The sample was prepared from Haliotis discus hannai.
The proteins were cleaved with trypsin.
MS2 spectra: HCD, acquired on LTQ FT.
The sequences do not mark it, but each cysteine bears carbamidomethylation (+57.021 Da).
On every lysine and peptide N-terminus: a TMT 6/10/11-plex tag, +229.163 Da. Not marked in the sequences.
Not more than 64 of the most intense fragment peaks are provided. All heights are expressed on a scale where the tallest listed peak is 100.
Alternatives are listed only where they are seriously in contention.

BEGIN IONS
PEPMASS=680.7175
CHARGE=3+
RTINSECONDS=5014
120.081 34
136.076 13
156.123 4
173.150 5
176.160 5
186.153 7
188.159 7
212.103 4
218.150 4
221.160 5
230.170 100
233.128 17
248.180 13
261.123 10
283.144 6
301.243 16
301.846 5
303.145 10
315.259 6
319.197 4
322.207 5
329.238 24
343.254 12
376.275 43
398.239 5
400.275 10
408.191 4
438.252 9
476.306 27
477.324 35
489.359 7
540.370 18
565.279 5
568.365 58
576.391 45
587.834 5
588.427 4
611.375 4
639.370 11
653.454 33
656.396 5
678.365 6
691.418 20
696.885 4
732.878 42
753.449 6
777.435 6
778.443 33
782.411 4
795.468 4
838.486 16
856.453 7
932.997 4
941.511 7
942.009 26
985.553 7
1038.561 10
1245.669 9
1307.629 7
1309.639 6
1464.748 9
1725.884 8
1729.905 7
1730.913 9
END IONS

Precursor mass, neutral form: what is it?
2039.131 Da [(m/z − 1.00728) × 3].

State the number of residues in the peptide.
12 residues.

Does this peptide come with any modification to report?
No, none.

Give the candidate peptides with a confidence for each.
VFYRPYFFDVTK (0.99)

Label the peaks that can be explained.
230.170  cleaved tag
576.391  y3+
376.275  y1+
732.878  b9++
477.324  y2+
120.081  F immonium
778.443  b4-NH3+
476.306  b2+
329.238  b1+
691.418  y4+
233.128  PY-CO internal
838.486  y5+
301.243  a1+
136.076  Y immonium
639.370  b3+
261.123  PY internal
1038.561  b6-NH3+
1245.669  y8+
438.252  b5-NH3++
1464.748  b9+
985.553  y6+
856.453  y11++
398.239  b4++
611.375  a3+
782.411  b10++
795.468  b4+
408.191  PYF internal